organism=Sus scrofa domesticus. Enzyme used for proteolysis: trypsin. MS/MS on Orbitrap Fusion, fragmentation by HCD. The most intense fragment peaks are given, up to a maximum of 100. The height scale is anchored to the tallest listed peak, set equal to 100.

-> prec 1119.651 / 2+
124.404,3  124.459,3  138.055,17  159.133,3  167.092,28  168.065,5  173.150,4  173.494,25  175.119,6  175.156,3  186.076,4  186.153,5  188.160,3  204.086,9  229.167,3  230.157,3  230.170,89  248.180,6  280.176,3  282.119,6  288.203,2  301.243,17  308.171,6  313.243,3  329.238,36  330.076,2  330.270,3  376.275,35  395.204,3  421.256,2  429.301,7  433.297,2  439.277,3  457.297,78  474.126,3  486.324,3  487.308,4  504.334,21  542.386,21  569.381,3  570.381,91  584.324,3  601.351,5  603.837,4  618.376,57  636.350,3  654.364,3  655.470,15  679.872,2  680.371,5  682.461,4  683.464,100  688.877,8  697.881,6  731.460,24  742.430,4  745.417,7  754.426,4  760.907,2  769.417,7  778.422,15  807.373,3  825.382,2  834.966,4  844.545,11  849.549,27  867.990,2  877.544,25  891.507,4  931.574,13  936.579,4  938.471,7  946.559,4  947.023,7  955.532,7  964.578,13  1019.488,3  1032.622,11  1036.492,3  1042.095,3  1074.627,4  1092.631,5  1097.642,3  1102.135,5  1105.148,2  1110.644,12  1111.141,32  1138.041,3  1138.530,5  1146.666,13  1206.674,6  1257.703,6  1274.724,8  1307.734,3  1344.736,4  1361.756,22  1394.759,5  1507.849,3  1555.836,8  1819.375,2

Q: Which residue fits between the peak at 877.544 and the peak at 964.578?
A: Gap 87.034: serine (S), residue mass 87.032.

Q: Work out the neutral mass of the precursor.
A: Take the m/z, subtract 1.00728, multiply what remains by 2, and you get 2237.287 Da.

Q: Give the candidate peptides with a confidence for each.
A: [TMT6plex]-VQLLH[Carbamidomethyl]SQNTSLINQK[TMT6plex]
Chance of being right: 90%
Other possibilities: n/a

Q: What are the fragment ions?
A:
| m/z | ion |
|---|---|
| 230.170 | whole tag |
| 280.176 | int LH[Carbamidomethyl]-CO |
| 282.119 | int H[Carbamidomethyl]S |
| 301.243 | a1 |
| 308.171 | int LH[Carbamidomethyl] |
| 329.238 | b1 |
| 376.275 | y1 |
| 395.204 | int LH[Carbamidomethyl]S |
| 421.256 | int LLH[Carbamidomethyl] |
| 429.301 | a2 |
| 457.297 | b2 |
| 486.324 | y2-H2O |
| 487.308 | y2-NH3 |
| 504.334 | y2 |
| 542.386 | a3 |
| 570.381 | b3 |
| 601.351 | y3-NH3 |
| 603.837 | b8 2+ |
| 618.376 | y3 |
| 654.364 | b9 2+ |
| 655.470 | a4 |
| 683.464 | b4 |
| 688.877 | b10-H2O 2+ |
| 697.881 | b10 2+ |
| 731.460 | y4 |
| 745.417 | b11-H2O 2+ |
| 754.426 | b11 2+ |
| 769.417 | y11-H2O 2+ |
| 778.422 | y11 2+ |
| 834.966 | y12 2+ |
| 844.545 | y5 |
| 849.549 | a5 |
| 867.990 | b13 2+ |
| 877.544 | b5 |
| 891.507 | y13 2+ |
| 931.574 | y6 |
| 936.579 | a6 |
| 946.559 | b6-H2O |
| 947.023 | y14-NH3 2+ |
| 955.532 | y14 2+ |
| 964.578 | b6 |
| 1032.622 | y7 |
| 1074.627 | b7-H2O |
| 1092.631 | b7 |
| 1110.644 | precursor-H2O 2+ |
| 1111.141 | precursor-NH3 2+ |
| 1146.666 | y8 |
| 1206.674 | b8 |
| 1257.703 | y9-NH3 |
| 1274.724 | y9 |
| 1307.734 | b9 |
| 1344.736 | y10-NH3 |
| 1361.756 | y10 |
| 1394.759 | b10 |
| 1507.849 | b11 |
| 1555.836 | y11 |

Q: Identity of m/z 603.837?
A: Ion b8 2+ is the peak at m/z 603.837: the first 8 residues (VQLLHSQN), charge 2+.

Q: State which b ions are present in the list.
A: b1, b2, b3, b4, b5, b6, b7, b8, b9, b10, b11 and b13.